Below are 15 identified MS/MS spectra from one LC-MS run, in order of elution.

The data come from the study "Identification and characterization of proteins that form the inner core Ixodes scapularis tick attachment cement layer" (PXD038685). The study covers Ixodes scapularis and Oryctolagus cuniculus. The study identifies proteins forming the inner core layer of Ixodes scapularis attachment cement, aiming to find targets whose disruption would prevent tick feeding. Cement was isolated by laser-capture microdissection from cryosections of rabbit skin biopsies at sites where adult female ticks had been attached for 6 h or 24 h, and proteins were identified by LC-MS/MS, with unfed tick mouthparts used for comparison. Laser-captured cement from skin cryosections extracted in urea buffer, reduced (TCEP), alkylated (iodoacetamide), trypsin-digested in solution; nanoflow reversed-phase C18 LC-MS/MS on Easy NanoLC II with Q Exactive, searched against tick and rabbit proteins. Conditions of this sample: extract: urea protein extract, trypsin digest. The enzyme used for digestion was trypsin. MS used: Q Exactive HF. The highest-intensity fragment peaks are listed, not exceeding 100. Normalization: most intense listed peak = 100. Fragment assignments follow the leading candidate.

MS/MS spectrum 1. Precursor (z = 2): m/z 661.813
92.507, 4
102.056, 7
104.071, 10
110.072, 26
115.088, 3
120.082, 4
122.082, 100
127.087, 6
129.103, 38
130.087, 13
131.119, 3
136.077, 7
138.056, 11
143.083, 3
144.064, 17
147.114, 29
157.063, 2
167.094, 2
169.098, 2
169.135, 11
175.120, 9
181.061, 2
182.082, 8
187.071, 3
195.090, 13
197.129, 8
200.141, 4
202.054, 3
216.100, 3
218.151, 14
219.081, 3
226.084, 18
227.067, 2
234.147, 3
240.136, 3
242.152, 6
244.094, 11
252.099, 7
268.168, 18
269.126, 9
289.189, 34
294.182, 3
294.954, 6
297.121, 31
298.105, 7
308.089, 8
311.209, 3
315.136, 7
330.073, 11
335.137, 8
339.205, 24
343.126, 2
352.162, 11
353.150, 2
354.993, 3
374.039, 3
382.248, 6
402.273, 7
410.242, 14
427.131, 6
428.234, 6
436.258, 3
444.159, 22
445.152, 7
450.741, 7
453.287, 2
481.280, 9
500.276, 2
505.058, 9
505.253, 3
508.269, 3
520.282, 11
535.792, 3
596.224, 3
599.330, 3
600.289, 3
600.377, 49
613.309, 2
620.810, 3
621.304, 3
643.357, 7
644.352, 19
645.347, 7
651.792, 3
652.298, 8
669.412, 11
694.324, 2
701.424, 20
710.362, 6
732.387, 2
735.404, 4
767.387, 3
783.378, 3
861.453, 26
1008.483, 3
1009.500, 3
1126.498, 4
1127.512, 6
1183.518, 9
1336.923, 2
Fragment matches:
ion	m/z
a1	102.06
y1-H2O	129.10
y1-NH3	130.09
y1	147.11
y2-H2O	200.14
a2	216.10
y2	218.15
b2-H2O	226.08
b2-NH3	227.07
b2	244.09
y3	289.19
b3-H2O	297.12
b3-NH3	298.11
b3	315.14
y9	1008.48
Ranking:
#1 ENAIC(cam)TPTM(ox)AAK (90%)
Modifications: carbamidomethylation on C5 and oxidation on M9 | Chemical formula: C53H91N15O20S2 | Theoretical neutral mass: 1321.6006 Da | Precursor neutral mass: 1321.611 Da | Order not shown by the fragments: E1-N2, I4-M9

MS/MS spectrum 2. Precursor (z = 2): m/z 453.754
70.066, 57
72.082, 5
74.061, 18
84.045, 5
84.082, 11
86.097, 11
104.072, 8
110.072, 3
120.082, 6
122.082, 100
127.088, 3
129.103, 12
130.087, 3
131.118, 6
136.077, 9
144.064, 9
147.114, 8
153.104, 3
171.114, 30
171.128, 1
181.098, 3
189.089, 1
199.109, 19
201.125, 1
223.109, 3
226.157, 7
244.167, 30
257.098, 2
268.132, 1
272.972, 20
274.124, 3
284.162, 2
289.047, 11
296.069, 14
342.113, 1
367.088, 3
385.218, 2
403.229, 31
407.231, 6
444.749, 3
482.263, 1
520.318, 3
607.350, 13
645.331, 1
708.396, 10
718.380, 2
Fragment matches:
ion	m/z
imm(P)	70.07
a1	74.06
imm(K-NH3)	84.08
imm(L/I)	86.10
y1-H2O	129.10
y1-NH3	130.09
imm(Y)	136.08
y1	147.11
a2	171.11
b2-H2O	181.10
TS internal	189.09
b2	199.11
SL internal	201.13
y2-H2O	226.16
y2	244.17
y7 2+	403.23
y3	407.23
parent-H2O 2+	444.75
b5-H2O	482.26
y4	520.32
y5	607.35
b6-H2O	645.33
y6	708.40
Ranking:
#1 TPTSLYPK (99%)
Modifications: none | Chemical formula: C42H67N9O13 | Theoretical neutral mass: 905.4858 Da | Precursor neutral mass: 905.493 Da | Order not shown by the fragments: none

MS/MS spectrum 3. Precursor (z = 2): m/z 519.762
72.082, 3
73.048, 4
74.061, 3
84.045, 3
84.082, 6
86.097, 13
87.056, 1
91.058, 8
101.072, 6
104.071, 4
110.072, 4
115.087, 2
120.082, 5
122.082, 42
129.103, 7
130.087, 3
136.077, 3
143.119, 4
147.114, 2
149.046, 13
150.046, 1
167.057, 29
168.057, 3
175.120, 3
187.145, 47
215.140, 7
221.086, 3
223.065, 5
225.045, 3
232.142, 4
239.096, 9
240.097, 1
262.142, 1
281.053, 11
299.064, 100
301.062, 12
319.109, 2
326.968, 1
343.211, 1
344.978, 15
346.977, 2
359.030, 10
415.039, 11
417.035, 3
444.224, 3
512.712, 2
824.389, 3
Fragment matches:
ion	m/z
a1	74.06
imm(E-H2O)	84.05
imm(K-NH3)	84.08
imm(L/I)	86.10
imm(Q)	101.07
imm(F)	120.08
y1-H2O	129.10
y1-NH3	130.09
y1	147.11
a2	187.15
b2	215.14
y2	262.14
y7	824.39
Ranking:
#1 TLGQTFEDK (90%)
Modifications: none | Chemical formula: C45H71N11O17 | Theoretical neutral mass: 1037.5029 Da | Precursor neutral mass: 1037.509 Da | Order not shown by the fragments: T1-L2, G3-E7

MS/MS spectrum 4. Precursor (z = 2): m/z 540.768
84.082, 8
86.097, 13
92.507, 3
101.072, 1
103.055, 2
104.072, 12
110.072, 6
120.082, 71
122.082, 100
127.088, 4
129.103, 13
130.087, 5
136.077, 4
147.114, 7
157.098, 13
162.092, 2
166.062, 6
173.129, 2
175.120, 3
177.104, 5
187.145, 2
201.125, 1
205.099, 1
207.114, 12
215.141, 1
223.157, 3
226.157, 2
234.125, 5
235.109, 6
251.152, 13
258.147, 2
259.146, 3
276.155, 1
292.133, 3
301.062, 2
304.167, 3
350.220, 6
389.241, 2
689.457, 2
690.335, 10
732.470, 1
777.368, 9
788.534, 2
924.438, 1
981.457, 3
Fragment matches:
ion	m/z
imm(K-NH3)	84.08
imm(L/I)	86.10
imm(F)	120.08
a2	129.10
y1-NH3	130.09
y1	147.11
b2	157.10
GF-CO internal	177.10
GF internal	205.10
FS-CO internal	207.11
FS internal	235.11
y2-H2O	258.15
y2	276.16
GFS internal	292.13
b3	304.17
y3	389.24
y6	690.34
y7	777.37
y8	924.44
y9	981.46
Ranking:
#1 VGFSGEDLEK (99%)
Modifications: none | Chemical formula: C47H73N11O18 | Theoretical neutral mass: 1079.5135 Da | Precursor neutral mass: 1079.521 Da | Order not shown by the fragments: G5-D7

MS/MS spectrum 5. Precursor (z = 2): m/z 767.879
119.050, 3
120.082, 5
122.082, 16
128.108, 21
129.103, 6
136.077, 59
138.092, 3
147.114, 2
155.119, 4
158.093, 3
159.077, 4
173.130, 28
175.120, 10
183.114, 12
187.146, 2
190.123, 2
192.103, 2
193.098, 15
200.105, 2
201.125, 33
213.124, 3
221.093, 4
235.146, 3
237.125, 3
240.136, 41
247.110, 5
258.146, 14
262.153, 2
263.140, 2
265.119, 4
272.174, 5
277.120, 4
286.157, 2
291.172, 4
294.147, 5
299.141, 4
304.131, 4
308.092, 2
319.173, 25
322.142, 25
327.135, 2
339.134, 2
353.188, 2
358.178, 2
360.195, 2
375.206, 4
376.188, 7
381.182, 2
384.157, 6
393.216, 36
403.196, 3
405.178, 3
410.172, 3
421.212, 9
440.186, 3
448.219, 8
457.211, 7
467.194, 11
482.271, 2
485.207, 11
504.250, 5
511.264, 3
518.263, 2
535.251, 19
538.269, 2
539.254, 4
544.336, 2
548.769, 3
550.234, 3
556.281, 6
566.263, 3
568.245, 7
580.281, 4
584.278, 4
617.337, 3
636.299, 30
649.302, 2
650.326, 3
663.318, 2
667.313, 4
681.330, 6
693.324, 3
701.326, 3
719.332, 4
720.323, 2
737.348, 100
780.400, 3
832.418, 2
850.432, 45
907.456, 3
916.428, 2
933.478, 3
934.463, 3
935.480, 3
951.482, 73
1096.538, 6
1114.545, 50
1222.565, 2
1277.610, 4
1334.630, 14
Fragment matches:
ion	m/z
imm(Y)	136.08
y1-NH3	158.09
TG internal	159.08
a2	173.13
y1	175.12
b2-H2O	183.11
GY-CO internal	193.10
b2	201.13
GY internal	221.09
YT-CO internal	237.13
b3-H2O	240.14
YT-H2O internal	247.11
b3	258.15
y2	262.15
YT internal	265.12
YY-CO internal	299.14
TGY-H2O internal	304.13
y3	319.17
TGY internal	322.14
YY internal	327.14
GYY internal	384.16
a4	393.22
b4-H2O	403.20
b4	421.21
y4	448.22
TGYY internal	485.21
y5	535.25
y10-H2O 2+	548.77
a5	556.28
b5-H2O	566.26
b5	584.28
y6	636.30
b6-H2O	667.31
y7-H2O	719.33
y7-NH3	720.32
y7	737.35
b7-H2O	780.40
y8-H2O	832.42
y8	850.43
y9-H2O	933.48
y9	951.48
y10-H2O	1096.54
y10	1114.55
y11	1277.61
y12	1334.63
Ranking:
#1 VTGYYTITTSEGSR (99%)
Modifications: none | Chemical formula: C66H103N17O25 | Theoretical neutral mass: 1533.7311 Da | Precursor neutral mass: 1533.743 Da | Order not shown by the fragments: V1-T2

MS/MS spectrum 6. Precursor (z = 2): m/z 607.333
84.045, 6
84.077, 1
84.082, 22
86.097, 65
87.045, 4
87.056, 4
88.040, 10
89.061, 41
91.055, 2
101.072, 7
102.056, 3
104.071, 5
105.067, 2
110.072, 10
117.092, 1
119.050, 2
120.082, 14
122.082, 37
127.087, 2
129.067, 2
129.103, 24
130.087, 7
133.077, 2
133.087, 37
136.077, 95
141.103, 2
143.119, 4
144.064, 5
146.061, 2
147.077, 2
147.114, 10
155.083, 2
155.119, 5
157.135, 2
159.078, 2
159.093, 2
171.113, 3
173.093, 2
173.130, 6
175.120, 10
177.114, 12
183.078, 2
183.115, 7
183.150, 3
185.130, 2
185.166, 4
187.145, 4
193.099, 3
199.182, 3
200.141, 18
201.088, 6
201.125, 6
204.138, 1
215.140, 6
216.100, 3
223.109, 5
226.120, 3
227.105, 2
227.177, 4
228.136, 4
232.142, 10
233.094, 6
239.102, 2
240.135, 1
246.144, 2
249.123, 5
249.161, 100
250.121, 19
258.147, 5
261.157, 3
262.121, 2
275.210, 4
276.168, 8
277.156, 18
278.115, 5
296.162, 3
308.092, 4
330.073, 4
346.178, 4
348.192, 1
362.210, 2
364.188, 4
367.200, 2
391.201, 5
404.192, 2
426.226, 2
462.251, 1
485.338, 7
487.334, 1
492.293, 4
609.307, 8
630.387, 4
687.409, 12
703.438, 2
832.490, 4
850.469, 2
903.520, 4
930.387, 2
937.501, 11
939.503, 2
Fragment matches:
ion	m/z
imm(K-NH3)	84.08
imm(L/I)	86.10
y1-H2O	129.10
y1-NH3	130.09
imm(Y)	136.08
y1	147.11
a2	249.16
b2	277.16
b3-H2O	346.18
b3	364.19
y6	630.39
y7	687.41
y8	850.47
y9	937.50
Ranking:
#1 YISYGPTTAIK (95%)
Modifications: none | Chemical formula: C57H88N12O17 | Theoretical neutral mass: 1212.6390 Da | Precursor neutral mass: 1212.651 Da | Order not shown by the fragments: Y1-I2, P6-I10

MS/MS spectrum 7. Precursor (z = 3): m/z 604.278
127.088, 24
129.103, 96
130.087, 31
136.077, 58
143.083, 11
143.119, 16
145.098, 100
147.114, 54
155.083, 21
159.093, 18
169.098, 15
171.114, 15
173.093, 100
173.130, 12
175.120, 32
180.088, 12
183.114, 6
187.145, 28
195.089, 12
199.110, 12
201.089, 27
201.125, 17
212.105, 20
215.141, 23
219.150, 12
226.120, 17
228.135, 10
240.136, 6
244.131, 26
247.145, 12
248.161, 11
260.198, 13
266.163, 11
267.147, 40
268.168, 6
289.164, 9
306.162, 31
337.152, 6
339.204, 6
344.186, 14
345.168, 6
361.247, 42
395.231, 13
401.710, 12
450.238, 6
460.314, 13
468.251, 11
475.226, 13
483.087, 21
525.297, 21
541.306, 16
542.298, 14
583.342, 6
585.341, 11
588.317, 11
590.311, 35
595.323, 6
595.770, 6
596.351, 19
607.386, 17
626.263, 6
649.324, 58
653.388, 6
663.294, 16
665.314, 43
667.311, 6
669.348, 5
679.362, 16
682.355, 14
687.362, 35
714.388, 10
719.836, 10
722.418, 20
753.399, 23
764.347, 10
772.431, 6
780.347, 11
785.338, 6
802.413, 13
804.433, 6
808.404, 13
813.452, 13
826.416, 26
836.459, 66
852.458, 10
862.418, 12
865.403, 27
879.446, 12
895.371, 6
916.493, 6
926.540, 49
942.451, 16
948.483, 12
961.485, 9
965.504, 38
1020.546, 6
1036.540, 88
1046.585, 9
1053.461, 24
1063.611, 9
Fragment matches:
ion	m/z
y1-H2O	129.10
y1-NH3	130.09
y1	147.11
y2	248.16
y3	395.23
b4-H2O	468.25
y4	542.30
b11-H2O 2+	626.26
y11 2+	663.29
y5	679.36
y12 2+	719.84
b7-H2O	785.34
y6	808.40
y7-NH3	862.42
y7	879.45
Ranking:
#1 EDKLSDDEAEHFFTK (90%)
Modifications: none | Chemical formula: C79H115N19O30 | Theoretical neutral mass: 1809.8057 Da | Precursor neutral mass: 1809.812 Da | Order not shown by the fragments: E1-K3, S5-E8
Likely interfering peptide: TAAENDFVTLK, charge 2, m/z 604.82; its peaks: b2 173.09, b3 244.13, y2 260.20, y3 361.25, y4 460.31, y5 607.39, y6 722.42, y7 836.46, y8 965.50, y9 1036.54

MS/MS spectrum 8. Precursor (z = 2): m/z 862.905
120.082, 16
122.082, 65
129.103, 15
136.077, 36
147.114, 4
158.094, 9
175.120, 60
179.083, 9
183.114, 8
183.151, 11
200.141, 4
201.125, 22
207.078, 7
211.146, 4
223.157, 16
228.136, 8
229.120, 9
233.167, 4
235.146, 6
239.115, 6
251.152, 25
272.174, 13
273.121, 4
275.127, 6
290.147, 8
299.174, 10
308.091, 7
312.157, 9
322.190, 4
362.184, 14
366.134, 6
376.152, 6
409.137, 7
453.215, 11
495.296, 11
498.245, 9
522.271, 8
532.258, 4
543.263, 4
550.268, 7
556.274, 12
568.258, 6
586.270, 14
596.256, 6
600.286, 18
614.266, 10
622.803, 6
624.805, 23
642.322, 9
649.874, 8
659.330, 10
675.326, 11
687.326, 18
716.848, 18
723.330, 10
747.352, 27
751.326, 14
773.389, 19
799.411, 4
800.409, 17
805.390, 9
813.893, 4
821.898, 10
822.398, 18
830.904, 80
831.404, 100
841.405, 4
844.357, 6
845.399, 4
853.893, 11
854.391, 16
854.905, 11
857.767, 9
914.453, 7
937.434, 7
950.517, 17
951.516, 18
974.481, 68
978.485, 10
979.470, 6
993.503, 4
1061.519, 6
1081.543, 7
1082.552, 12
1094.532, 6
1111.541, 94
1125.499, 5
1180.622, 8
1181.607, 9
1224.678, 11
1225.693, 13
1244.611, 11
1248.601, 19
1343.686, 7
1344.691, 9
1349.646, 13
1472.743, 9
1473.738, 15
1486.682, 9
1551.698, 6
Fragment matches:
ion	m/z
imm(F)	120.08
imm(Y)	136.08
y1-NH3	158.09
y1	175.12
a2	201.13
b2	229.12
y2-NH3	273.12
y2	290.15
b3-CH4SO	312.16
b3	376.15
y3	453.22
LNFF internal	522.27
b5-CH4SO	550.27
y8 2+	556.27
a5	586.27
b5-H2O	596.26
y4	600.29
b5	614.27
y9 2+	624.81
y10 2+	675.33
b6-CH4SO	687.33
a6	723.33
y5	747.35
b6	751.33
y12-CH4SO 2+	773.39
b7-CH4SO	800.41
y12 2+	805.39
parent-CH4SO 2+	830.90
parent-CH4SO 2+ M+1	831.40
parent-H2O 2+	853.89
parent-NH3 2+	854.39
b8-CH4SO	914.45
y7	974.48
b9-CH4SO	1061.52
y8	1111.54
y9	1248.60
y10	1349.65
b12-CH4SO	1486.68
Ranking:
#1 DLM(ox)THHLNFFYDR (99%)
Modifications: oxidation on M3 | Chemical formula: C78H109N21O22S | Theoretical neutral mass: 1723.7777 Da | Precursor neutral mass: 1723.795 Da | Order not shown by the fragments: L7-N8

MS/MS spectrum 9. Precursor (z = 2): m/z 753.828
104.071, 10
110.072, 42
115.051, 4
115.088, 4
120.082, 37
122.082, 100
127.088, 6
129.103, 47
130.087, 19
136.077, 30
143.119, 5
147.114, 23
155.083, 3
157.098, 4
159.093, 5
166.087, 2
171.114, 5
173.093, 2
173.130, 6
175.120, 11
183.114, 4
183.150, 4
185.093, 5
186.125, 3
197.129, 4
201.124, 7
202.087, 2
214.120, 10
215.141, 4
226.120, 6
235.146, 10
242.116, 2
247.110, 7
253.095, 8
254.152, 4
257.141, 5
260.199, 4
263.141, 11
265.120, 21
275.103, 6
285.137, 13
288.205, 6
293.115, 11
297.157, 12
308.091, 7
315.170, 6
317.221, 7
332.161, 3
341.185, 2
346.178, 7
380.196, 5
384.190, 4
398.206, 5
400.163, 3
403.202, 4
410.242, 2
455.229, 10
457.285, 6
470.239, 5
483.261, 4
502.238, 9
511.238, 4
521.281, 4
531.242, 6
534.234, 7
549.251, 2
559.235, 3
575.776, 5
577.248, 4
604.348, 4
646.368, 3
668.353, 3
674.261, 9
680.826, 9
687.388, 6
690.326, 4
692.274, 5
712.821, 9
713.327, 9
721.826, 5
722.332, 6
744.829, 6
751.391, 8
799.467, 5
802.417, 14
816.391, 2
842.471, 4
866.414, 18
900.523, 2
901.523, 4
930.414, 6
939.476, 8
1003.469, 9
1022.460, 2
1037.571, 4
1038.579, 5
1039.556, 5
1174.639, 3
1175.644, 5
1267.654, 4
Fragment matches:
ion	m/z
imm(H)	110.07
imm(F)	120.08
y1-H2O	129.10
y1-NH3	130.09
imm(Y)	136.08
y1	147.11
y2	260.20
a2	265.12
b2-H2O	275.10
b2	293.12
y3	317.22
FHD internal	400.16
y5	521.28
a4	549.25
b4-H2O	559.24
b4	577.25
y6-CH4SO	604.35
y6	668.35
b5-H2O	674.26
b5	692.27
parent-CH4SO 2+	721.83
parent-CH4SO 2+ M+1	722.33
parent-H2O 2+	744.83
y7-CH4SO	751.39
y8-CH4SO	866.41
y8	930.41
y9-CH4SO	1003.47
Ranking:
#1 EYFHDM(ox)FGM(ox)GIK (99%)
Modifications: oxidation on M6 and oxidation on M9 | Chemical formula: C68H95N15O20S2 | Theoretical neutral mass: 1505.6319 Da | Precursor neutral mass: 1505.641 Da | Order not shown by the fragments: E1-Y2, F3-H4, G8-M9

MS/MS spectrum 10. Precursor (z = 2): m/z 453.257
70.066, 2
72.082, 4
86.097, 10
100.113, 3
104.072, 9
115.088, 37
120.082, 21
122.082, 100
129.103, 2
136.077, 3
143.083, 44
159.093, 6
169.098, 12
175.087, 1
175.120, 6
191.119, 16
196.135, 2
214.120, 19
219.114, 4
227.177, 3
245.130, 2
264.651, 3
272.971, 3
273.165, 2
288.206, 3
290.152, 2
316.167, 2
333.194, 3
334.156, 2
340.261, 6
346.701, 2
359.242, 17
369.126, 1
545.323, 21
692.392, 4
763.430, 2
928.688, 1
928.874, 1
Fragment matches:
ion	m/z
imm(L/I)	86.10
a2	115.09
imm(F)	120.08
b2	143.08
imm(W)	159.09
y1	175.12
AF-CO internal	191.12
b3	214.12
AF internal	219.11
y4-NH3 2+	264.65
y4 2+	273.17
y2	288.21
AAF internal	290.15
FW internal	334.16
y5 2+	346.70
y3	359.24
y4	545.32
y5	692.39
y6	763.43
Ranking:
#1 AAAFWALR (99%)
Modifications: none | Chemical formula: C44H64N12O9 | Theoretical neutral mass: 904.4919 Da | Precursor neutral mass: 904.499 Da | Order not shown by the fragments: none

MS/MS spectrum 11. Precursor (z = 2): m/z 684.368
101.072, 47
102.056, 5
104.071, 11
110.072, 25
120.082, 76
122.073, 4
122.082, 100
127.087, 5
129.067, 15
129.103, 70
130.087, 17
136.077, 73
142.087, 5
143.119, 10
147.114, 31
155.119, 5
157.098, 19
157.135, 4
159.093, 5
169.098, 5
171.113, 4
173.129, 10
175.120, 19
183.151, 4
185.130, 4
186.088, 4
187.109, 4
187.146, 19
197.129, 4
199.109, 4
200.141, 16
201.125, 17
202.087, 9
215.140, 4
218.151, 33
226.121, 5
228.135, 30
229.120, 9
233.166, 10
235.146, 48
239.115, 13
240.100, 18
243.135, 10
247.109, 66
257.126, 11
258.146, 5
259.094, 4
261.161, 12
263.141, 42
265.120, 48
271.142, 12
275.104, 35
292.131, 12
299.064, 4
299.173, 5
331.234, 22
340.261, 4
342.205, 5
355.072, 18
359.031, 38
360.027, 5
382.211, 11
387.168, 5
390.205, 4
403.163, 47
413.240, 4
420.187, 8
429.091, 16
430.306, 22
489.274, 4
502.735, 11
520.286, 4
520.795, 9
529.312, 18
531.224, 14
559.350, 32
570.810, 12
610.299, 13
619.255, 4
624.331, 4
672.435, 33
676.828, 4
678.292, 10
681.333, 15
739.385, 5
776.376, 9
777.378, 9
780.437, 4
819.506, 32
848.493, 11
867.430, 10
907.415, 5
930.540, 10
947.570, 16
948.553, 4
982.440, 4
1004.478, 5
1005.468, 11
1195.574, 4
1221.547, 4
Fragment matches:
ion	m/z
imm(Q)	101.07
a1	102.06
imm(F)	120.08
y1-H2O	129.10
y1-NH3	130.09
imm(Y)	136.08
y1	147.11
y2-H2O	200.14
y2-NH3	201.13
y2	218.15
a2	265.12
b2-H2O	275.10
y3	331.23
LEV internal	342.21
FLE internal	390.21
b3-H2O	403.16
EVIA internal	413.24
y4	430.31
FLEV internal	489.27
y9-H2O 2+	529.31
b4-H2O	531.22
y5	559.35
y6	672.44
b5-H2O	678.29
y7	819.51
y8-NH3	930.54
y8	947.57
Ranking:
#1 EYQQFLEVIAK (99%)
Modifications: none | Chemical formula: C64H98N14O19 | Theoretical neutral mass: 1366.7133 Da | Precursor neutral mass: 1366.721 Da | Order not shown by the fragments: E1-Q3

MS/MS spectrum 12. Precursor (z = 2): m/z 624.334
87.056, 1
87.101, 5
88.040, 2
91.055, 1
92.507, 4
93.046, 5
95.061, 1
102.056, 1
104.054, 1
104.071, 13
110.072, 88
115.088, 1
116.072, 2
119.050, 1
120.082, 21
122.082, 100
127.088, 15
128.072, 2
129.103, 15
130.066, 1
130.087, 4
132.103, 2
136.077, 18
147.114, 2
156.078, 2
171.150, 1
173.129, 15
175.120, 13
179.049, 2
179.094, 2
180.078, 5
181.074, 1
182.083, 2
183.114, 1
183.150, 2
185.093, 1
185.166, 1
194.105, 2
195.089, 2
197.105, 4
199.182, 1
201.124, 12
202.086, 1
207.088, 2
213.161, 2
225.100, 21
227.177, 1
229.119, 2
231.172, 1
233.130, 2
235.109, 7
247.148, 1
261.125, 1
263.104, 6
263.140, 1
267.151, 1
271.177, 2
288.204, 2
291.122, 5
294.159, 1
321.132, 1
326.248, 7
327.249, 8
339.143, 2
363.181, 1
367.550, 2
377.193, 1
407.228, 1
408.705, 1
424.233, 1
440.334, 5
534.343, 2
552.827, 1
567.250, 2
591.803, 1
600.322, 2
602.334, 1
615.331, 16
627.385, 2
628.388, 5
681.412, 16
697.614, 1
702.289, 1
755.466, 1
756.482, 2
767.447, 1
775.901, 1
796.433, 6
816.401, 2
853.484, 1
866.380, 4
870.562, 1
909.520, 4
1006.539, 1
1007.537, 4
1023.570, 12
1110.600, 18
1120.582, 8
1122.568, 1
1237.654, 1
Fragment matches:
ion	m/z
imm(N)	87.06
imm(D)	88.04
imm(H)	110.07
imm(F)	120.08
y1	175.12
a2	197.11
b2-H2O	207.09
b2	225.10
y2-NH3	271.18
y2	288.20
b3-H2O	321.13
b3	339.14
y4	534.34
b5	567.25
parent-H2O 2+	615.33
y5	681.41
y6	796.43
y7	909.52
y8-NH3	1006.54
y8	1023.57
y9	1110.60
Ranking:
#1 HSNLDFFVIR (99%)
Modifications: none | Chemical formula: C58H86N16O15 | Theoretical neutral mass: 1246.6459 Da | Precursor neutral mass: 1246.653 Da | Order not shown by the fragments: F7-V8

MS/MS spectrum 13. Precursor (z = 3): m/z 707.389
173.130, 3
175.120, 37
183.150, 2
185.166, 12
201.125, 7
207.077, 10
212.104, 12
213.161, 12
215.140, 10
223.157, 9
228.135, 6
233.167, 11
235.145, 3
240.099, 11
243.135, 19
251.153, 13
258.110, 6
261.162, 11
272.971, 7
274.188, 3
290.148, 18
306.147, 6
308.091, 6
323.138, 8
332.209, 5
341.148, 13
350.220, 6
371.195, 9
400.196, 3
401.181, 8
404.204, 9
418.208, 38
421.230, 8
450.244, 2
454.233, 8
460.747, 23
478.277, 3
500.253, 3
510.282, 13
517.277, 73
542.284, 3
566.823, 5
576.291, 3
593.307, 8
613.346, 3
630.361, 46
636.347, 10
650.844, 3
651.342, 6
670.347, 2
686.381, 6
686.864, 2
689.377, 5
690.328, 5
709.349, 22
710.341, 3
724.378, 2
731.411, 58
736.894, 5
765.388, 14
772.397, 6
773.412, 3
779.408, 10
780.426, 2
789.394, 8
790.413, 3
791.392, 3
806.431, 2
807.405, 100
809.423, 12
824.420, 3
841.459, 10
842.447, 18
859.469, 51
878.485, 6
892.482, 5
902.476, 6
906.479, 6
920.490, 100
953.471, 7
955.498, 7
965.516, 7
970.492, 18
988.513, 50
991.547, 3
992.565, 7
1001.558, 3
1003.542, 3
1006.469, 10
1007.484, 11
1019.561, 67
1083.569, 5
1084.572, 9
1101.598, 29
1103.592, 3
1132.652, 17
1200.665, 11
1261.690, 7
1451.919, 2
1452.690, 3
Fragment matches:
ion	m/z
y1	175.12
IV-CO internal	185.17
IV internal	213.16
TI internal	215.14
a2	223.16
VQ internal	228.14
EQ-H2O internal	240.10
IE internal	243.14
b2	251.15
EQ internal	258.11
y2	290.15
b3-H2O	332.21
b3	350.22
IEQ internal	371.20
y3-H2O	400.20
y3-NH3	401.18
b7 2+	404.20
y3	418.21
y7-H2O 2+	421.23
b8 2+	460.75
b4	478.28
y4-NH3	500.25
b9 2+	510.28
y4	517.28
b10 2+	566.82
b5	593.31
y5	630.36
b12-NH3 2+	686.86
b6-H2O	690.33
y6	731.41
b13-H2O 2+	736.89
a7	779.41
b7-H2O	789.39
b7	807.41
y7-H2O	841.46
y7-NH3	842.45
y7	859.47
b8-H2O	902.48
b8	920.49
y8-H2O	970.49
y8	988.51
b9-H2O	1001.56
b9	1019.56
y9-NH3	1084.57
y9	1101.60
b10	1132.65
y10	1200.67
b11	1261.69
Ranking:
#1 HIVQDDVLVIEQTIVQDR (99%)
Modifications: none | Chemical formula: C92H154N26O31 | Theoretical neutral mass: 2119.1273 Da | Precursor neutral mass: 2119.145 Da | Order not shown by the fragments: H1-I2, D6-V7

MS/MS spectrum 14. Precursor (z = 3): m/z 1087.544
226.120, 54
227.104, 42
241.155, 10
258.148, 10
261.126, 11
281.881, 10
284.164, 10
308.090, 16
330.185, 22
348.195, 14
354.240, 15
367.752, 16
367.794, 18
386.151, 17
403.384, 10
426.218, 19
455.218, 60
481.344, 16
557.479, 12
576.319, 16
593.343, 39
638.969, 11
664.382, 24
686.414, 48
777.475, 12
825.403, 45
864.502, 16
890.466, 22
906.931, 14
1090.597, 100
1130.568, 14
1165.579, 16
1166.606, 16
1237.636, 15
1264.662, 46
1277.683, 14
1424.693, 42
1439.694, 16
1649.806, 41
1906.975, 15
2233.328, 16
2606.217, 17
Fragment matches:
ion	m/z
PQ internal	226.12
PE internal	227.10
YP internal	261.13
b3-H2O	330.19
b3	348.20
PQC(cam) internal	386.15
y5-NH3	576.32
y5	593.34
y6	664.38
y7	777.48
y15 2+	825.40
y8	864.50
y16 2+	906.93
y10	1090.60
y12	1264.66
y13	1424.69
y15	1649.81
Ranking:
#1 ISFLLDFPETWVYPQC(cam)SSPESLAGTFLR (90%)
Modifications: carbamidomethylation on C16 | Chemical formula: C152H222N34O44S | Theoretical neutral mass: 3259.5900 Da | Precursor neutral mass: 3259.610 Da | Order not shown by the fragments: I1-F3, L4-V12, P14-Q15, P19-E20, G24-R28

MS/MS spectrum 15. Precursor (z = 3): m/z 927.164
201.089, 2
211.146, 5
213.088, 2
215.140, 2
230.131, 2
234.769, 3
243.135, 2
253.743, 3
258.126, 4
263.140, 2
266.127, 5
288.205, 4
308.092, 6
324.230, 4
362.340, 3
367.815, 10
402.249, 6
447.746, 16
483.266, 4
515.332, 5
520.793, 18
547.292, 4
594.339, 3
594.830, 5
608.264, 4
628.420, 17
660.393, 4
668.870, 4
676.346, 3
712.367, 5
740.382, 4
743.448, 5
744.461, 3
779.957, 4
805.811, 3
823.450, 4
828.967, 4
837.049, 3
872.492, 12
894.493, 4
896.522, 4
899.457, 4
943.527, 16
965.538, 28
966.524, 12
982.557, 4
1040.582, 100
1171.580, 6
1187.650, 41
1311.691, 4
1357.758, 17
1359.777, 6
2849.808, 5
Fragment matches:
ion	m/z
AE internal	201.09
PI internal	211.15
AW-CO internal	230.13
AW internal	258.13
b3	266.13
y2	288.21
PIL internal	324.23
y3	402.25
b9 2+	447.75
b10 2+	483.27
y4	515.33
y9 2+	520.79
y10 2+	594.34
y5	628.42
b7	660.39
b13 2+	676.35
b15 2+	740.38
y6	743.45
b8	823.45
y7	872.49
b9	894.49
y16-NH3 2+	899.46
y8	943.53
b10	965.54
y9	1040.58
y10	1187.65
y12	1357.76
Ranking:
#1 GHAAPILYAAWAEAGLFPAEDLLNLR (99%)
Modifications: none | Chemical formula: C130H195N33O35 | Theoretical neutral mass: 2778.4493 Da | Precursor neutral mass: 2778.470 Da | Order not shown by the fragments: G1-A3, A4-L7, W11-E13, L25-R26